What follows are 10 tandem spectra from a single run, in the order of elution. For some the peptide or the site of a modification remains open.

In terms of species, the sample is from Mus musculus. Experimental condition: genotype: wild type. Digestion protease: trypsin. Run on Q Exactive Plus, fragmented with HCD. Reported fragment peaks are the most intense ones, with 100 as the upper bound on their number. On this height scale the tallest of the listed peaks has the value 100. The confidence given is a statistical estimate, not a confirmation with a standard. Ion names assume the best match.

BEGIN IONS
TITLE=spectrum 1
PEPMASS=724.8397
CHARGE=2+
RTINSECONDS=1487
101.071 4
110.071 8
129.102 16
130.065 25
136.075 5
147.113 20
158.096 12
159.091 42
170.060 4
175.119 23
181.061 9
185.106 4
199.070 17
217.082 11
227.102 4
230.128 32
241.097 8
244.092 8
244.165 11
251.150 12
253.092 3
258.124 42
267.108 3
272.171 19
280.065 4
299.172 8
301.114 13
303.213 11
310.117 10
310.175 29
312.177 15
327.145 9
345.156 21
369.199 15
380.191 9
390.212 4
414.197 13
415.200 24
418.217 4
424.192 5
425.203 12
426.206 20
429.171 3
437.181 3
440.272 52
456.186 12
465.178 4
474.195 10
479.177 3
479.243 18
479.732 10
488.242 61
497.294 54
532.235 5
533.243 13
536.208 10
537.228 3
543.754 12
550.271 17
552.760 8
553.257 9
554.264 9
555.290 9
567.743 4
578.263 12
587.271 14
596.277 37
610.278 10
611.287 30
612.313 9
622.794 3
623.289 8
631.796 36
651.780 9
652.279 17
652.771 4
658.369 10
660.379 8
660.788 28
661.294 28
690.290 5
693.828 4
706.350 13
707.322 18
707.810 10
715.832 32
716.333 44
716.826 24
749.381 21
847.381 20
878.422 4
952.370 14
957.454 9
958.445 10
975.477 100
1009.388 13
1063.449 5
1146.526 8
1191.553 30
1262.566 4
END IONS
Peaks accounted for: y7 = 975.48; y7++ = 488.24; y3 = 497.29; prec-H2O++ isotope = 716.33; b2 = 258.12; imm. W = 159.09; y9++ = 596.28; y10++ = 631.80; a2 = 230.13; prec-H2O++ = 715.83; y9 = 1191.55; y5 = 749.38; b3 = 345.16; y1 = 147.11; int(SE-H2O) = 199.07; y1-H2O = 129.10; y9-H2O++ = 587.27; b8 = 952.37; b4-H2O = 456.19; y8-H2O++ = 543.75; y2 = 303.21; int(SE) = 217.08; b4 = 474.20; y7-NH3++ = 479.73; y7-NH3 = 958.45; y4 = 612.31; b3-H2O = 327.15; y8++ isotope = 553.26; y7-H2O = 957.45; b10++ = 651.78; y8++ = 552.76; imm. H = 110.07; y10-NH3++ = 623.29; int(EP) = 227.10; y6 = 878.42; int(HD) = 253.09; int(EH) = 267.11; y10-H2O++ = 622.79
Call: WASEPEHDH[Carbamidomethyl]RK
Match confidence: 0.45
Other candidates: WASEPEH[Carbamidomethyl]DHRK - 0.25
The fragments leave the site open.

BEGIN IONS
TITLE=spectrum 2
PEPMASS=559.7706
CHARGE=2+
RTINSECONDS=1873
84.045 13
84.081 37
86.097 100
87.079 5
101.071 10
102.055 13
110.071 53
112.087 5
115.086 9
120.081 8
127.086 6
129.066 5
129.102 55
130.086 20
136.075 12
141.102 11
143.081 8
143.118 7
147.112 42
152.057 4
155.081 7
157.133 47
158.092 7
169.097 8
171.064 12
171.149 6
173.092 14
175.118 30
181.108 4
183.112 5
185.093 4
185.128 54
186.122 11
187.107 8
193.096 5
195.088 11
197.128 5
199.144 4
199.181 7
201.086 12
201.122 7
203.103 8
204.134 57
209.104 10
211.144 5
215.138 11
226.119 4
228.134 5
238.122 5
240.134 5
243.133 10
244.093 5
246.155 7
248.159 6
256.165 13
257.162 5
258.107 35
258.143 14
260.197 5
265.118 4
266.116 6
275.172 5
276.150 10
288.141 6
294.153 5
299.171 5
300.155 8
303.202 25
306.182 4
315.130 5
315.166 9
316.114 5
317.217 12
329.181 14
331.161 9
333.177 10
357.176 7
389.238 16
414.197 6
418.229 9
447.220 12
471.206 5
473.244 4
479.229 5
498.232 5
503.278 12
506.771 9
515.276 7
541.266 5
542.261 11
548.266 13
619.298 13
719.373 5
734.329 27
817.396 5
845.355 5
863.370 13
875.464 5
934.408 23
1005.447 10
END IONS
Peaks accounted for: imm. L/I = 86.10; y1-H2O = 129.10; b2 = 185.13; a2 = 157.13; y1 = 147.11; imm. K-NH3 = 84.08; y6 = 734.33; y8 = 934.41; y1-NH3 = 130.09; imm. E = 102.06; y5 = 619.30; y4 = 548.27; imm. E-H2O = 84.05; y7 = 863.37; b3 = 256.17; y3 = 447.22; y9 = 1005.45; y2 = 333.18; y2-H2O = 315.17; int(AED) = 316.11; y7-H2O = 845.36
Call: LAAEDATNE[Carbamidomethyl]K
Match confidence: 0.65
Other candidates: LAAEDATNEK[Carbamidomethyl] - 0.10
The fragments leave the site open.

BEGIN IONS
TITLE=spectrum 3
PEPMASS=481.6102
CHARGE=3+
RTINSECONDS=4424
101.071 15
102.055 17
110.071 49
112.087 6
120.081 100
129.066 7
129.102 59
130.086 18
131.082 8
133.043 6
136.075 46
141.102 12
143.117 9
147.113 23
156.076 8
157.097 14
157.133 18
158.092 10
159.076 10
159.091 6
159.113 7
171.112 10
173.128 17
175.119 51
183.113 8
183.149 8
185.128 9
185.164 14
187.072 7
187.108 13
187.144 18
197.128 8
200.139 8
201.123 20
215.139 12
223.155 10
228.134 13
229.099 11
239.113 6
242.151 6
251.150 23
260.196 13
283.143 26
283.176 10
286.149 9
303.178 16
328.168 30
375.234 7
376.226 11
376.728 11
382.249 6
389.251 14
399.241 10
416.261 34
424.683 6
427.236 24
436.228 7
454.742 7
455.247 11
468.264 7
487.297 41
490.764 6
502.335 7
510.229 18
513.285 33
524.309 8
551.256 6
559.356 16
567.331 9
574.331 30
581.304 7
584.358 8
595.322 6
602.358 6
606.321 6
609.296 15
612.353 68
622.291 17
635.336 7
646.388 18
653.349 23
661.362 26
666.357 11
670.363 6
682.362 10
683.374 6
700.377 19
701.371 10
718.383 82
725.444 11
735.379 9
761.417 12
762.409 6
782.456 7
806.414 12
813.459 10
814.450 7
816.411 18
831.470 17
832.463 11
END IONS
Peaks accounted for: y7 = 718.38; b5 = 612.35; y1 = 175.12; y4 = 487.30; y3 = 416.26; b4 = 513.29; y5 = 574.33; y6 = 661.36; y7-H2O = 700.38; y8 = 831.47; y2 = 303.18; imm. Q = 101.07; b6 = 725.44; y1-NH3 = 158.09; y8-H2O = 813.46; y2-NH3 = 286.15; a5 = 584.36; b7 = 782.46; b5-NH3 = 595.32; imm. R-NH3 = 112.09
Call: KPM[Carbamidomethyl]VVLGSSALQR
Match confidence: 0.40
Other candidates: [Carbamidomethyl]-KPMVVLGSSALQR - 0.15; K[Carbamidomethyl]PMVVLGSSALQR - 0.15
The fragments leave the site open.

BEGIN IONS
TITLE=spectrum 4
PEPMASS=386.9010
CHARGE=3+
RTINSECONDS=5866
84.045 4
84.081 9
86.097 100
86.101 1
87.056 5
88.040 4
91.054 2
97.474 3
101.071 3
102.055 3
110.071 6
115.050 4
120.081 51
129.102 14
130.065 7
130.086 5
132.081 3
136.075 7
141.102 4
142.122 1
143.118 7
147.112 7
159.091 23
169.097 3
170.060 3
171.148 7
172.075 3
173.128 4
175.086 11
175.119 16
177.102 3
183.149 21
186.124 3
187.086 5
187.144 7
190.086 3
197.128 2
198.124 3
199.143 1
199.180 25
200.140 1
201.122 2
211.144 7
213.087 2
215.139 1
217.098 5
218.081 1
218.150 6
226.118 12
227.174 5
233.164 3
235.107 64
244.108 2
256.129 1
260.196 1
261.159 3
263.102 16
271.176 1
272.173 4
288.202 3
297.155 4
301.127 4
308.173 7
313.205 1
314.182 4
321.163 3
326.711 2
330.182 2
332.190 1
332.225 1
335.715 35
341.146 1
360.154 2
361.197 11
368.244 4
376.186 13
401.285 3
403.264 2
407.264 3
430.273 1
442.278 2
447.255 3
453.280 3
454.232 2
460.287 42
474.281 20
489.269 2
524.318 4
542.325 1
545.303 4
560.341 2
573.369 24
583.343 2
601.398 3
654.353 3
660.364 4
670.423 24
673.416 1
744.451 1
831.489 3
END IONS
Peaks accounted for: imm. L/I = 86.10; a2 = 235.11; imm. F = 120.08; y4 = 460.29; y6++ = 335.72; int(LI-CO) = 199.18; y6 = 670.42; y5 = 573.37; int(IP-CO) = 183.15; b2 = 263.10; y1-H2O = 129.10; b3 = 376.19; imm. K-NH3 = 84.08; y1 = 147.11; int(IP) = 211.14; y2 = 218.15; y1-NH3 = 130.09; int(LI) = 227.17; int(PIGK[Carbamidomethyl]A) = 524.32; a1 = 88.04; int(GK[Carbamidomethyl]A) = 314.18; int(PIGK[Carbamidomethyl]) = 453.28; int(FL-CO) = 233.16; int(FL) = 261.16; y3 = 403.26; y2-NH3 = 201.12; b4 = 489.27; y4-H2O = 442.28; y2-H2O = 200.14
Call: DFLIPIGK[Carbamidomethyl]AK
Match confidence: 0.90
Modified residues: carbamidomethylation on K8
Intensity explained: 63%
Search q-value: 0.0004

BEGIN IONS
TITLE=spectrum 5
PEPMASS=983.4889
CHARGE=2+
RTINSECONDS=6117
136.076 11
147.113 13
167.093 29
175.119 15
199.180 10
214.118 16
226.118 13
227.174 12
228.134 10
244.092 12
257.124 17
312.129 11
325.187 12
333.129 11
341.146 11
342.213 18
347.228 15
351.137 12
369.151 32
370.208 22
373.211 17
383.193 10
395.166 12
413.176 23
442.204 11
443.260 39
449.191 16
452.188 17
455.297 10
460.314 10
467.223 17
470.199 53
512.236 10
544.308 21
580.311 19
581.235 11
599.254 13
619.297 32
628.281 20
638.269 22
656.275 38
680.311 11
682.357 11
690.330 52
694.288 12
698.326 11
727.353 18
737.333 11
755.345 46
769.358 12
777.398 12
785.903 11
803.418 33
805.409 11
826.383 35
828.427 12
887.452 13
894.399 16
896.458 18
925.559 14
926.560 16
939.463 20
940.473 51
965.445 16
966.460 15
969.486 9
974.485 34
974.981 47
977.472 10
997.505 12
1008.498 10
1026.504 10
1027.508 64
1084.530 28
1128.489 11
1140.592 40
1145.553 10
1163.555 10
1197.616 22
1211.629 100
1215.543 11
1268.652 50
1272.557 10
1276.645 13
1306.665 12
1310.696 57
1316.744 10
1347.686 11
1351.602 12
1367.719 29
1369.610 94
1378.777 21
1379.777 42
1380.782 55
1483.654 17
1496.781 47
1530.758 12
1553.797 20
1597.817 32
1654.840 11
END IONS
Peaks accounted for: none made
Call: unassigned

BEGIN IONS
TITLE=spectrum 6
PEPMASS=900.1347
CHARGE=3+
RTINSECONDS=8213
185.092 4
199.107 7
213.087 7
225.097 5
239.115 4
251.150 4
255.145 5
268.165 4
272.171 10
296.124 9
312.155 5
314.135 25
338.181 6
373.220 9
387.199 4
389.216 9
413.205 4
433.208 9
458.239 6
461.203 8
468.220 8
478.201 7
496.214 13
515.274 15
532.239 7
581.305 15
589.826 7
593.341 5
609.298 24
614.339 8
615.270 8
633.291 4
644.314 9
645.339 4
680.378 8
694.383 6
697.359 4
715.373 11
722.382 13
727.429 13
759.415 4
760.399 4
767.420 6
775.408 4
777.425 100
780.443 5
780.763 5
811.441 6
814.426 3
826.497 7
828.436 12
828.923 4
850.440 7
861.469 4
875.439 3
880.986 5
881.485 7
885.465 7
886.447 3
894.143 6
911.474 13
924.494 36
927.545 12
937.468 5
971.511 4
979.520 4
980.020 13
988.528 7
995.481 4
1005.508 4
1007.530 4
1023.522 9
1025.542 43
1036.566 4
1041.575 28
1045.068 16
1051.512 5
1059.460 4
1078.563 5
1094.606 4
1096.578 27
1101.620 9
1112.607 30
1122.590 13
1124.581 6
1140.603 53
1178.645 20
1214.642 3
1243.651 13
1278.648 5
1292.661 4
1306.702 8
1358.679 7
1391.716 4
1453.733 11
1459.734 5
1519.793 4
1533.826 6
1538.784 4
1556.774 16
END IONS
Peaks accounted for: y18++ = 924.49; y9 = 1041.58; b6 = 609.30; y10 = 1178.65; y20++ = 1045.07; y4 = 515.27; y10-NH3++ = 581.31; b7 = 722.38; y19-NH3++ = 980.02; b5 = 496.21; y6 = 727.43; y8 = 927.55; y2 = 272.17; y21++ = 1101.62; a11 = 1023.52; y11 = 1306.70; y5 = 614.34; a5 = 468.22; y7 = 826.50; b5-H2O = 478.20; y17++ isotope = 881.49; y19++ = 988.53; y10++ = 589.83; b8 = 850.44; a7 = 694.38; prec-NH3+++ = 894.14; int(SHL) = 338.18; y14++ = 767.42; y14 = 1533.83; b11 = 1051.51; b14 = 1278.65; y17++ = 880.99; y2-NH3 = 255.15; b9 = 937.47; b16 = 1519.79; y19-H2O++ = 979.52; y11-NH3++ = 645.34; y20-NH3++ = 1036.57; y25+++ = 861.47; b15 = 1391.72; b17++ = 828.92; b16++ = 760.40
Call: DGVSHLIQSGGLGGLQHNTVLVGWPR as its M+1 isotope
Match confidence: 0.90
Modified residues: none
Intensity explained: 39%

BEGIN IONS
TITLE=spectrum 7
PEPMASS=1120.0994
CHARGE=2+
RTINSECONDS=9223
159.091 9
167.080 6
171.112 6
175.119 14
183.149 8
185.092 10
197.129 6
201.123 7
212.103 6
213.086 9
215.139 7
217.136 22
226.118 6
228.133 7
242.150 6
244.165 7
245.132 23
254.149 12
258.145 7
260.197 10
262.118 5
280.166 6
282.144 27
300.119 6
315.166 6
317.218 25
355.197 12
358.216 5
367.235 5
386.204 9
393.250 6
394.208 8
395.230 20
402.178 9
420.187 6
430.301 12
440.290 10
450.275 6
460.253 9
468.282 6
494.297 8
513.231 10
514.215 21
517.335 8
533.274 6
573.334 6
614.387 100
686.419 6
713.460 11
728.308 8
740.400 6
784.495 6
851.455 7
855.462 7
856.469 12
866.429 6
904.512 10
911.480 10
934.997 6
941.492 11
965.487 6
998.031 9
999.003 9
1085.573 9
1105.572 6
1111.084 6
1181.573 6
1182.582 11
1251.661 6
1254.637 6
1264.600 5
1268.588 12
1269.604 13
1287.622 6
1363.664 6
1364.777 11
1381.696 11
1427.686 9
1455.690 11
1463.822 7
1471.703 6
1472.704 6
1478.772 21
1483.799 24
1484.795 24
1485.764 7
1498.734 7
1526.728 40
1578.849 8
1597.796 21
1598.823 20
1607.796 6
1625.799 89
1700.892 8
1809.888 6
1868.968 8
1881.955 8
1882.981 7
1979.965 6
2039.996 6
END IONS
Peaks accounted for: y6 = 614.39; b14 = 1625.80; b13 = 1526.73; y3 = 317.22; b2 = 245.13; a2 = 217.14; a14 = 1597.80; b11 = 1269.60; y4 = 430.30; int(AVPS) = 355.20; y7 = 713.46; b10 = 1182.58; y12 = 1364.78; b12 = 1455.69; y17++ = 941.49; y2 = 260.20; int(PS) = 185.09; y18++ = 998.03; imm. W = 159.09; y5 = 517.34; y14 = 1578.85; y17 = 1881.96; int(IS) = 201.12; y13 = 1463.82; int(SLG) = 258.15; a13 = 1498.73; b18 = 1979.97; prec-H2O++ = 1111.08; int(AV) = 171.11; int(PS-H2O) = 167.08; b14-H2O = 1607.80; b16 = 1809.89; int(PSLGL) = 468.28; y8 = 784.50; int(VP) = 197.13; b3 = 358.22
Call: MLISSEDVLH[Carbamidomethyl]SWAVPSLGLK
Match confidence: 0.75

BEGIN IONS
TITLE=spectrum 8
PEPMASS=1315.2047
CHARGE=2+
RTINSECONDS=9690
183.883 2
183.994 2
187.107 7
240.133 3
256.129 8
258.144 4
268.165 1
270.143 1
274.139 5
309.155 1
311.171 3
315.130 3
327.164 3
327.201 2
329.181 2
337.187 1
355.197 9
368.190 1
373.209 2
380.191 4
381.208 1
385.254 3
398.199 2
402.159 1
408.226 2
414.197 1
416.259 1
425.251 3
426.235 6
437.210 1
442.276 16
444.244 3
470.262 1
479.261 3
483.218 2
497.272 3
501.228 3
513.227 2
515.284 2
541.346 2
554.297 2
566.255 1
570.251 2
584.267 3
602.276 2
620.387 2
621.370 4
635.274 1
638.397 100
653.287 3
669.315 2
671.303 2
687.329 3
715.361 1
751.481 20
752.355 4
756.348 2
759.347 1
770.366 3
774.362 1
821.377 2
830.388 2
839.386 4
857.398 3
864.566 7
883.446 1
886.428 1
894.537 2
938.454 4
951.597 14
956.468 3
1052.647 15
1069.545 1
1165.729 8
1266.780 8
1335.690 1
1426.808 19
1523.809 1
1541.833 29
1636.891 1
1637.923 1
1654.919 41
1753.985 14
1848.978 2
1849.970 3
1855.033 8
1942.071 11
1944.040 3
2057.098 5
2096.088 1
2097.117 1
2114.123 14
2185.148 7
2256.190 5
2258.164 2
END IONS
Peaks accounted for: y6 = 638.40; y15 = 1654.92; y14 = 1541.83; y7 = 751.48; y13 = 1426.81; y4 = 442.28; y10 = 1052.65; y20 = 2114.12; y16 = 1753.99; y9 = 951.60; y18 = 1942.07; b4-H2O = 355.20; y17 = 1855.03; b3-H2O = 256.13; y12 = 1266.78; y11 = 1165.73; y21 = 2185.15; y8 = 864.57; b2 = 187.11; b5-H2O = 426.24; y22 = 2256.19; y19 = 2057.10; b3 = 274.14; y6-NH3 = 621.37; int(SVA) = 258.14; y3 = 385.25; b6-H2O = 497.27; b8 = 687.33; b10-H2O = 857.40; int(AAGD) = 315.13; b5 = 444.24; b11-H2O = 956.47; int(SVA-H2O) = 240.13; y4-NH3 = 425.25; y5 = 541.35; b4 = 373.21; int(SVAA) = 329.18; b8-H2O = 669.32; b6 = 515.28; b9-H2O = 756.35; b7-H2O = 554.30; b9 = 774.36; int(GPI) = 268.17; b12-H2O = 1069.55; y20-H2O = 2096.09
Call: SVSVAAGDSTVLN[Deamidated]C[Carbamidomethyl]TLTSLLPVGPIR as its M+1 isotope
Match confidence: 0.90
Modified residues: deamidation on N13 and carbamidomethylation on C14
Intensity explained: 82%

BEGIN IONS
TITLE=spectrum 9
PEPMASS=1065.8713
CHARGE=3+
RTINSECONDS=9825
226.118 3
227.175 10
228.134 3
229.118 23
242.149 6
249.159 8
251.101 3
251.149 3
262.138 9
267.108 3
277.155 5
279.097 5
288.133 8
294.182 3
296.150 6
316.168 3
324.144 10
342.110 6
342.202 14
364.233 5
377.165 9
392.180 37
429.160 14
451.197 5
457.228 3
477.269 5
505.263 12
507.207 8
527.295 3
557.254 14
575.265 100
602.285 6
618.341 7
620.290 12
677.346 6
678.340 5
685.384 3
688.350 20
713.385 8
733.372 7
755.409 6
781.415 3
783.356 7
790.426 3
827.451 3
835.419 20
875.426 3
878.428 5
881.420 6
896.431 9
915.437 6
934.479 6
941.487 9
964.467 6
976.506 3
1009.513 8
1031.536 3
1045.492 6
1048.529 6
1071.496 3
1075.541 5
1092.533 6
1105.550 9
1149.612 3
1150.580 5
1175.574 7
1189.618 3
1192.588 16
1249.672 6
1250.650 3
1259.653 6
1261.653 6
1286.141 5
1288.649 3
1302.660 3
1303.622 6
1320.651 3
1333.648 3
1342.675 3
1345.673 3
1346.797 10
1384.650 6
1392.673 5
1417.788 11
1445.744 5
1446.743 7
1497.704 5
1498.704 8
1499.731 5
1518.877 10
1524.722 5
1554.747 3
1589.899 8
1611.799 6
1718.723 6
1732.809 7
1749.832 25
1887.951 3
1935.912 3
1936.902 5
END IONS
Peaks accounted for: y5 = 575.27; b3 = 392.18; y16 = 1749.83; b2 = 229.12; y7 = 835.42; y6 = 688.35; y11 = 1192.59; int(LDL) = 342.20; y5-H2O = 557.25; int(PTDD) = 429.16; b5 = 620.29; b4 = 505.26; int(HW) = 324.14; int(LI) = 227.18; b7 = 896.43; y3 = 377.17; y2 = 262.14; y10 = 1105.55; int(DYLD) = 507.21; int(YL-CO) = 249.16; y5++ = 288.13; b8 = 1009.51; y16-NH3 = 1732.81; b11 isotope = 1446.74; b6 = 733.37; y11-NH3 = 1175.57; b5-H2O = 602.29; y9 = 1048.53; y12-NH3 = 1303.62; y8 = 934.48; b10 = 1259.65; int(HW-CO) = 296.15; b7-H2O = 878.43; y14 = 1524.72; b11 = 1445.74; int(YL) = 277.16; a4 = 477.27; y17 isotope = 1936.90; int(DY) = 279.10; int(LIH) = 364.23; int(PQ) = 226.12; y17 = 1935.91; int(IH) = 251.15; y16++ = 875.43; y12 = 1320.65; int(DY-CO) = 251.10; int(YLIH) = 527.30; y23++ = 1345.67
Call: LDYLDLYLIHWPQGFQSGNVFLPTDDK as its M+1 isotope
Match confidence: 0.90
Modified residues: none
Intensity explained: 67%

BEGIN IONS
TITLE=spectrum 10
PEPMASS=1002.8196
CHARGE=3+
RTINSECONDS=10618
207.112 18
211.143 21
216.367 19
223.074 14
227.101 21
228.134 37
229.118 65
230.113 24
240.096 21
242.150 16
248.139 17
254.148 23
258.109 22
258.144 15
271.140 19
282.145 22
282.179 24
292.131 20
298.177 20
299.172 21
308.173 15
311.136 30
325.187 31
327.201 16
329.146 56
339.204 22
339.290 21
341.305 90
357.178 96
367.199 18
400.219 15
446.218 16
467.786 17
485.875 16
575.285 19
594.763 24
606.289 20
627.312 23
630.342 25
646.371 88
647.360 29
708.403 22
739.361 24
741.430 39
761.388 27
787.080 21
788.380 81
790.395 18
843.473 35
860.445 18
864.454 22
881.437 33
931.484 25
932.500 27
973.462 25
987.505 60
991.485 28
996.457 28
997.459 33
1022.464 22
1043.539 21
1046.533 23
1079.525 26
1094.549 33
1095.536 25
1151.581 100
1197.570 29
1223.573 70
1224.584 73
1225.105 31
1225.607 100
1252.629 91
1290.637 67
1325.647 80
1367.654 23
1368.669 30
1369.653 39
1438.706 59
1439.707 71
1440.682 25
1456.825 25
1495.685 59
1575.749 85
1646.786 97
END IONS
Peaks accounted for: y21++ = 1151.58; y22++ isotope = 1225.61; y15 = 1646.79; b3 = 357.18; y11 = 1252.63; y5 = 646.37; y14 = 1575.75; y14++ = 788.38; y13 isotope = 1439.71; b2 = 229.12; y13 = 1438.71; int(EQA) = 329.15; y9 = 1094.55; y22++ = 1225.11; int(EQA-H2O) = 311.14; y12 isotope = 1368.67; y6 = 761.39; y12 = 1367.65; y19++ = 1043.54; int(NLV) = 327.20
Call: VEQAEFSELNLVAHADGTYAVDMQVLR as its M+1 isotope
Match confidence: 0.25
Other candidates: VEQ[Deamidated]AEFSELNLVAHADGTYAVDMQVLR - 0.10; VEQAEFSELN[Deamidated]LVAHADGTYAVDMQVLR - 0.05